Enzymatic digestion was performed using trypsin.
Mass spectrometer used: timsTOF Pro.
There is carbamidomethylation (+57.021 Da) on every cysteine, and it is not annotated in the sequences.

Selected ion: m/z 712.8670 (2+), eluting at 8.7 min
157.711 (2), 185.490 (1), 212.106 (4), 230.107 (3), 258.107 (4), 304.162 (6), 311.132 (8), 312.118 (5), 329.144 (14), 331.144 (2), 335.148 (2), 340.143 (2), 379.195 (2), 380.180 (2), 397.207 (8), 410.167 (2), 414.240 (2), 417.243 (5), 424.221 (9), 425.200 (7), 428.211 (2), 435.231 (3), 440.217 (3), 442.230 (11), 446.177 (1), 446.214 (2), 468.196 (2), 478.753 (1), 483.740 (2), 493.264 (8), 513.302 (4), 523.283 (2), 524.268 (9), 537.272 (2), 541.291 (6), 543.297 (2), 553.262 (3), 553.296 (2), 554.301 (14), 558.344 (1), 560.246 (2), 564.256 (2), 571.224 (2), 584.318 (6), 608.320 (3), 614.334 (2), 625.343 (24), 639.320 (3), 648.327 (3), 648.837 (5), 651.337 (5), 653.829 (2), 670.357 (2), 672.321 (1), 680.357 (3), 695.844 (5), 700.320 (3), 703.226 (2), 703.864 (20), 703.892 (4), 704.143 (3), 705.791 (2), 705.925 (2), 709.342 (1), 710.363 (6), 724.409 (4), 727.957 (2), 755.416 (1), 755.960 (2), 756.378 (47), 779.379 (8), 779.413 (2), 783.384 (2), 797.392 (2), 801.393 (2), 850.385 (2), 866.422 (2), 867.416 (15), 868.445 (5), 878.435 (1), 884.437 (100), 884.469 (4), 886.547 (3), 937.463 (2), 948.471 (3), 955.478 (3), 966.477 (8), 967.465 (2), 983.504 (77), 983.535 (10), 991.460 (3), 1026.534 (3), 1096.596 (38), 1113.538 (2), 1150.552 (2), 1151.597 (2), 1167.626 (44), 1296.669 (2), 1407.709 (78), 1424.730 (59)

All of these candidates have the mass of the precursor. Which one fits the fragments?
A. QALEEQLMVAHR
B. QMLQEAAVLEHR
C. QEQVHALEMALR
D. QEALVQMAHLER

Option D: QEALVQMAHLER. Looking at matched b and y ions, we get 4 for A, 4 for B, 5 for C and 16 for D.

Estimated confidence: 0.99
Assigned peaks: y2 (304.162); y3 (417.243); y4 (554.301); y5 (625.343); y6 (756.378); y7 (884.437); y8 (983.504); y9 (1096.596); y10 (1167.626); y10++ (584.318); y11 (1296.669); y11++ (648.837); b2 (258.107); b3 (329.144); b4 (442.230); b5 (541.291); y4-NH3 (537.272); y5-NH3 (608.320); y7-H2O (866.422); y7-NH3 (867.416); y8-NH3 (966.477); y8-NH3++ (483.740); b3-H2O (311.132); b3-NH3 (312.118); b4-H2O (424.221); b4-NH3 (425.200); b5-H2O (523.283); b5-NH3 (524.268); b6-H2O (651.337); b9-NH3 (991.460); a5 (513.302); p-H2O++ (703.864); p (1424.730); internal-QMA (331.144); internal-MAH (340.143)
Further peaks fit a co-eluting peptide: HAFSPVASVESASGETLHSPK (3+), giving b6 (639.320); b7 (710.363); b8 (797.392); y8 (868.445); y9 (955.478)